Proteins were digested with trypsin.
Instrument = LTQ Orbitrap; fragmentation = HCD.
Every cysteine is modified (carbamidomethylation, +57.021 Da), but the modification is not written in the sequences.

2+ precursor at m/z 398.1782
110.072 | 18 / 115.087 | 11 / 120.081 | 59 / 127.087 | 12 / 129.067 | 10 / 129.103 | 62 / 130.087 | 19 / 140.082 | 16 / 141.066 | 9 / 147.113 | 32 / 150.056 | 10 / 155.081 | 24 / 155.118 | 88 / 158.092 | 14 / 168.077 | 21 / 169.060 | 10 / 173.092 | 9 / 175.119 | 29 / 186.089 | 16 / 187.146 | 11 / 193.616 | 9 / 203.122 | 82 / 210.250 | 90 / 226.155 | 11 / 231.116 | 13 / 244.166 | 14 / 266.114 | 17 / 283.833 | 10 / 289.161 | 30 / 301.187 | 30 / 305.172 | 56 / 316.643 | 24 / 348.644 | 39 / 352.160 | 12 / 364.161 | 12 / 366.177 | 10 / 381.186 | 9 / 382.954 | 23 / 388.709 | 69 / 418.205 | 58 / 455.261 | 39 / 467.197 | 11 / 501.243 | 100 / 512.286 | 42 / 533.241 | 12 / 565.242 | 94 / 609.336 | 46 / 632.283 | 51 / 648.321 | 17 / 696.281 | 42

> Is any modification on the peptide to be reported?
Yes. What should be reported: oxidation on M3.

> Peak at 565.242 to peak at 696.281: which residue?
Delta = 131.039; match: methionine (M) (residue mass 131.040).

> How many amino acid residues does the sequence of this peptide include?
Residue count: 7.

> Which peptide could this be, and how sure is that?
- VMM[+15.9949]EGGR | 99%

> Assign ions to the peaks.
501.243 -> y5-CH4SO; 565.242 -> y5; 203.122 -> a2; 418.205 -> y4; 632.283 -> y6-CH4SO; 696.281 -> y6; 348.644 -> y6(2+); 289.161 -> y3; 175.119 -> y1; 316.643 -> y6-CH4SO(2+); 158.092 -> y1-NH3; 231.116 -> b2; 366.177 -> p-CH4SO(2+)
Likely also present: QGPGPGGPK [z=2] - 147.113 -> y1; 186.089 -> b2; 244.166 -> y2; 301.187 -> y3; 455.261 -> y5; 512.286 -> y6; 609.336 -> y7